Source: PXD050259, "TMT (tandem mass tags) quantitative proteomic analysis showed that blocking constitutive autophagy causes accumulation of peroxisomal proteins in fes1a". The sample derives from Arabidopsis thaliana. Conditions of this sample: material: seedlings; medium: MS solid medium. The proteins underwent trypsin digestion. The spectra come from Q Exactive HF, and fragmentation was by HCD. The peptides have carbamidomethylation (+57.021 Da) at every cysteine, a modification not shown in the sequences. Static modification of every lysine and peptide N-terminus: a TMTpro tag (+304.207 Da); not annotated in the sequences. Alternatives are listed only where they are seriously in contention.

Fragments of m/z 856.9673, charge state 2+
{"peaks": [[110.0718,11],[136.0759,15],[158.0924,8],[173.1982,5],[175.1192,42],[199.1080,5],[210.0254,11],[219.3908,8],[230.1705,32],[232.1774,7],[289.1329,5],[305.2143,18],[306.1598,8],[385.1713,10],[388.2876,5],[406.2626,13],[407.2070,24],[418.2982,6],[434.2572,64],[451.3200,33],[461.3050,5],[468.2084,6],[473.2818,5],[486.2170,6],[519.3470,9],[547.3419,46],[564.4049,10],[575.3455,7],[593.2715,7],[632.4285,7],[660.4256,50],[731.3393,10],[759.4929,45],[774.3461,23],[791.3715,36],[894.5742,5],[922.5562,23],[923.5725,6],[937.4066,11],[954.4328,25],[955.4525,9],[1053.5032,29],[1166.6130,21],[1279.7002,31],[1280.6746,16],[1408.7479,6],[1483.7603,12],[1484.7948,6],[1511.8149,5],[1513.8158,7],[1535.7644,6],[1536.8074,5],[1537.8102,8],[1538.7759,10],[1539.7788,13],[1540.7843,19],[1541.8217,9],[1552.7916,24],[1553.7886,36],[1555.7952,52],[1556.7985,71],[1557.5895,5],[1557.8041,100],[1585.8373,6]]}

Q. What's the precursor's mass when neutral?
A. It comes to 1711.920 Da, via (m/z − 1.00728) × 2.

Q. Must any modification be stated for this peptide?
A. No, nothing to report.

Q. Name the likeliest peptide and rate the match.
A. ELIVYPTGETMR
Estimated confidence: secure, 99%
Runners-up: none in contention

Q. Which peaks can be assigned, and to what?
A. 136.0759 = imm. Y, 158.0924 = y1-17, 175.1192 = y1, 199.1080 = internal PT, 289.1329 = y2-17, 305.2143 = cleaved tag, 306.1598 = y2, 385.1713 = internal PTGE, 406.2626 = a1, 407.2070 = y3, 434.2572 = b1, 486.2170 = internal PTGET, 519.3470 = a2, 547.3419 = b2, 593.2715 = y5, 632.4285 = a3, 660.4256 = b3, 759.4929 = b4, 774.3461 = y7-17, 791.3715 = y7, 922.5562 = b5, 937.4066 = y8-17, 954.4328 = y8, 1053.5032 = y9

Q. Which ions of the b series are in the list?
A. b1, b2, b3, b4 and b5.

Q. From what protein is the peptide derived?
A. GDSL esterase/lipase ESM1 (ESM1, Q9LJG3), residues 355 to 366; number of other genes with the same peptide: 3.